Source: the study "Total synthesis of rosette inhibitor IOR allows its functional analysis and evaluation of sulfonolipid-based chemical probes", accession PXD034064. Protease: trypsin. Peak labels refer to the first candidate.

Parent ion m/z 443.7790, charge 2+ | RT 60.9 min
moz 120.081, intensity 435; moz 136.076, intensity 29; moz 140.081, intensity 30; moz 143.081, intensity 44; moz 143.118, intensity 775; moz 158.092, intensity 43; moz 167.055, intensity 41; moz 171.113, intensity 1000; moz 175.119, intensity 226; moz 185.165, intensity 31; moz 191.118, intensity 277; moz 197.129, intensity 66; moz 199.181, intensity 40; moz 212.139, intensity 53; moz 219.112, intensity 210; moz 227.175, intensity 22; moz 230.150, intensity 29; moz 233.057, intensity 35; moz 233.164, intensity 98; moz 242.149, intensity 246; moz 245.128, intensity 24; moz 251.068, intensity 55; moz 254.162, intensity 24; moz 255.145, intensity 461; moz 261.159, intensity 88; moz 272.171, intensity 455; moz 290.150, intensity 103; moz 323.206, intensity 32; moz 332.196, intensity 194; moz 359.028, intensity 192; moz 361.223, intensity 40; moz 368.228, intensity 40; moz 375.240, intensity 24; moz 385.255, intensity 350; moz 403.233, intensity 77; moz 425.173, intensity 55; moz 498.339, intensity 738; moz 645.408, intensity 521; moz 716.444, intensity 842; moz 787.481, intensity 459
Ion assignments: {"171.113": "b2", "716.444": "y6", "143.118": "a2", "498.339": "y4", "645.408": "y5", "255.145": "y2-NH3", "787.481": "y7", "272.171": "y2", "120.081": "F immonium", "385.255": "y3", "191.118": "internal AF-CO", "242.149": "b3", "175.119": "y1", "219.112": "internal AF", "332.196": "internal AFL", "290.150": "internal AAF", "233.164": "internal FL-CO", "261.159": "internal FL", "403.233": "internal AAFL", "143.081": "internal AA", "158.092": "y1-NH3", "199.181": "internal LI-CO", "368.228": "y3-NH3", "323.206": "y5 2+", "254.162": "y2-H2O", "227.175": "internal LI"}
Proposed sequence: VAAFLIPR (99%)
Chemical formula: C43H71N11O9; Monoisotopic mass: 885.5436 Da; Matched intensity: 92%; Backbone bonds with an ion: 7 of 7; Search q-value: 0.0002; Source protein: PH domain-containing protein (PTSG_02497, F2U2D2); Protein positions: 345-352; Organism: Salpingoeca rosetta; Observed mass: 885.543 Da; Order not fixed by the main ion series: none